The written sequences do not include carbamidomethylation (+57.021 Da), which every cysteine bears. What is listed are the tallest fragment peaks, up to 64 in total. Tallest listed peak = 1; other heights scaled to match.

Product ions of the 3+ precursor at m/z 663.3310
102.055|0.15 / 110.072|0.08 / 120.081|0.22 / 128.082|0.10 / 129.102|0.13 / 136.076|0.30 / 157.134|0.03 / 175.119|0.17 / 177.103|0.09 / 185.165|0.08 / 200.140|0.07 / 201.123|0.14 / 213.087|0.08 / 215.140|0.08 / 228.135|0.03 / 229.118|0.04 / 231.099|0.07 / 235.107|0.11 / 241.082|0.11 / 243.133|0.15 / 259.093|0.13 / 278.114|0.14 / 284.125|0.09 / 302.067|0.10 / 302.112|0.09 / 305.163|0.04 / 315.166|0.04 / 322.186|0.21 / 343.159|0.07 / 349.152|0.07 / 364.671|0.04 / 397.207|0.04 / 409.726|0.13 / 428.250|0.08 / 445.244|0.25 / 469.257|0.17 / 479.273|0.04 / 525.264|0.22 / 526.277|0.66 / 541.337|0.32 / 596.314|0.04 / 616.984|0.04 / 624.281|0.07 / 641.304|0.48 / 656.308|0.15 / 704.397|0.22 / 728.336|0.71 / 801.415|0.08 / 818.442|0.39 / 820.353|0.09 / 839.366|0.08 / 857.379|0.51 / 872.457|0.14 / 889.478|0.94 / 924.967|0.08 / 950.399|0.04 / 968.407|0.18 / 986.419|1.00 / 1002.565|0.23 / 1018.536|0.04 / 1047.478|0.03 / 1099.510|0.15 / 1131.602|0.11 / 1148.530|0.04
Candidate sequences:
1. KADLLYNAIEESN[Deamidated]GFFR (confidence 99%)
Elemental formula: C90H134N22O29; Monoisotopic mass: 1986.9687 Da; Precursor mass error: +1.2 ppm; Matched intensity: 82%; Bond coverage: 15 of 16; Stretches of unproven order: K1-A2
Annotated peaks: {"986.42": "y_8", "889.48": "b_8", "728.34": "y_6", "526.28": "y_4", "857.38": "y_7", "641.30": "y_5", "818.44": "b_7", "541.34": "b_5", "136.08": "Y immonium", "445.24": "b_8++", "1002.57": "b_9", "120.08": "F immonium", "704.40": "b_6", "322.19": "y_2", "968.41": "y_8-H2O", "175.12": "y_1", "469.26": "y_3", "102.06": "E immonium", "1099.51": "y_9", "243.13": "int IE", "278.11": "int YN", "201.12": "int DL-CO", "872.46": "b_8-NH3", "409.73": "b_7++", "259.09": "int EE", "1131.60": "b_10", "241.08": "int EE-H2O", "428.25": "b_4", "839.37": "y_7-H2O", "801.42": "b_7-NH3", "215.14": "int IE-CO", "231.10": "int EE-CO", "624.28": "y_5-NH3", "349.15": "int YNA", "200.14": "b_2", "364.67": "y_6++", "229.12": "int DL", "305.16": "y_2-NH3", "315.17": "b_3"}

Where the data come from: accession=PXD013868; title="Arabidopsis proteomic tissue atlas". The specimen is from Arabidopsis thaliana. The protease used was trypsin. For these measurements the instrument was Q Exactive HF and fragmentation was done by HCD.